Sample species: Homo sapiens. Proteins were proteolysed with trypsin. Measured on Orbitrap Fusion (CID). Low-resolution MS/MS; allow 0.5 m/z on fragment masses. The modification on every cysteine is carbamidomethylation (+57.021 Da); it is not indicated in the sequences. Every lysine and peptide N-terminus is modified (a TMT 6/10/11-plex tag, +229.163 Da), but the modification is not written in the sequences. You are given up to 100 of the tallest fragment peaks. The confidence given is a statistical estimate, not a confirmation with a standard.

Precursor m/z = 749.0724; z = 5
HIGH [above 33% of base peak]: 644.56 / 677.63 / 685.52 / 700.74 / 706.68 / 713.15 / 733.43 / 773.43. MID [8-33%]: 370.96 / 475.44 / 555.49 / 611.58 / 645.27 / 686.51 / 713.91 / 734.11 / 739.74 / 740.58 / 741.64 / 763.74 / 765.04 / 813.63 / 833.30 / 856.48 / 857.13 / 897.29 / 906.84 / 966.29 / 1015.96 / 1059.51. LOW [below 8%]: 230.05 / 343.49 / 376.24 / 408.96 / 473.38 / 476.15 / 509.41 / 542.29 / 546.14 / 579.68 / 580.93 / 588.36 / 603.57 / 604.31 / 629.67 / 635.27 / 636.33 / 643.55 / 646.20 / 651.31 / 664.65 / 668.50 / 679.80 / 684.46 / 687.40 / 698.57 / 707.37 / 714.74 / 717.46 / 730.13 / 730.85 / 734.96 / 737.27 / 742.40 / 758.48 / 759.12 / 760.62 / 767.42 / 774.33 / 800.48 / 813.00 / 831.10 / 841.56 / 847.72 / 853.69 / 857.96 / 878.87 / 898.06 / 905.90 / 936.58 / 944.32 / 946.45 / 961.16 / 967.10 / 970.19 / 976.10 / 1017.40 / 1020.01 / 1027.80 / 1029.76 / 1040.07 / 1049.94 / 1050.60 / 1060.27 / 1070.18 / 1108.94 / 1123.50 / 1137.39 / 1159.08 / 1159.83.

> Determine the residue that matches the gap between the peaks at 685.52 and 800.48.
The gap equals 114.96 and corresponds to aspartate (D), which has a residue mass of 115.03.

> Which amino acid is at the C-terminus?
Lysine, symbol K.

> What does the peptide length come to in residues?
Length: 25 residues.

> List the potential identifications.
TQKPPQKPAPAVVSVTPAVKDPLVK (confidence 99%)

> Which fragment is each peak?
y1 (376.24); y2 (475.44); y3 (588.36); y4 (685.52); y5 (800.48); y9^2 (713.15); y10^2 (763.74); b12^2 (966.29); b12^3 (644.56); b13^2 (1015.96); b13^3 (677.63); b14^2 (1059.51); b14^3 (706.68); b16^3 (773.43); y13-H2O^2 (897.29); b15^3 or b7-H2O^2 (739.74); y4 isotope (686.51)